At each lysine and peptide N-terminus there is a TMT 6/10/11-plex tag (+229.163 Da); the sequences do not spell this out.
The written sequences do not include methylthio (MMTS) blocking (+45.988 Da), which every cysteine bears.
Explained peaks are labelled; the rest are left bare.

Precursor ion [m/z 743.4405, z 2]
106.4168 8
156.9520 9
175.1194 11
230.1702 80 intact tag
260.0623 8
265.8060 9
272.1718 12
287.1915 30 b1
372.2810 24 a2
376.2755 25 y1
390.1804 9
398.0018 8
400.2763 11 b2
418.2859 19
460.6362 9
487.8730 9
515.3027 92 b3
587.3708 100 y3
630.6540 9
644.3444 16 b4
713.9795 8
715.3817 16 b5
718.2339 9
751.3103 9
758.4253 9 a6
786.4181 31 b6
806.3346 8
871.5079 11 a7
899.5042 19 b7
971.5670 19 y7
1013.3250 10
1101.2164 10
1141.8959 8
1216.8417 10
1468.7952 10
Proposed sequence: GLN[Deamidated]EAAIPNK
ID confidence: very high
Chemical formula: C60[13C]8H114N14[15N]2O20 | Theoretical neutral mass: 1484.8604 Da | Mass error: +4.0 ppm | Cleavages seen: 8 of 9 | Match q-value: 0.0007 | Protein: Myomesin-1 (MYOM1, A0A5F9DAG5) | Organism: Oryctolagus cuniculus

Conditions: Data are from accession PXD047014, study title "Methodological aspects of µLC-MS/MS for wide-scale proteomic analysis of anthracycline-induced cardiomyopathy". Source species: Oryctolagus cuniculus. Sample details: strain: New Zealand White; material: left ventricular myocardium; tmt channels: daunorubicin-treated and saline control, 3 animals each. Digestion protease: trypsin. Fragment spectra were generated by HCD and measured on Q Exactive.